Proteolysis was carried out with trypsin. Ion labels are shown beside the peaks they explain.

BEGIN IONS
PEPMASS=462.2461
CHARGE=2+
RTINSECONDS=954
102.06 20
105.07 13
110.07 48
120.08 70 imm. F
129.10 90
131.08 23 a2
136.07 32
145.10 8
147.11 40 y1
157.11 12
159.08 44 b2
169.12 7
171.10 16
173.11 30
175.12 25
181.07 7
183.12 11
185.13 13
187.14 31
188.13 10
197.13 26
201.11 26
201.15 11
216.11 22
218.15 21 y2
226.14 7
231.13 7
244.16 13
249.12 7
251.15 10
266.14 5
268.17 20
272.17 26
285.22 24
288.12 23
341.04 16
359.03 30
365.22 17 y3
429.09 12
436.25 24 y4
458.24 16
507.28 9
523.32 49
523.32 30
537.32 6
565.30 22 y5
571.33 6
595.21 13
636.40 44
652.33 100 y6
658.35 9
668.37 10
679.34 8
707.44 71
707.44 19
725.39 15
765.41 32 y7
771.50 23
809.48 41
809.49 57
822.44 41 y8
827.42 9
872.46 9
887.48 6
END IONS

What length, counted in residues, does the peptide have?
Length: 9 residues.

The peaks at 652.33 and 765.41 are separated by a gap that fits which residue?
A residue mass of 113.08, that of leucine or isoleucine (L/I), matches the observed gap of 113.08.

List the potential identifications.
- TGLSEAFAK | 99%

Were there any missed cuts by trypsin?
None were missed.

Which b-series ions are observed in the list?
b2.

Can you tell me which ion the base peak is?
At m/z 652.33: y6, corresponding to the last 6 residues (SEAFAK), charge 1+.

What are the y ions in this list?
y1, y2, y3, y4, y5, y6, y7 and y8.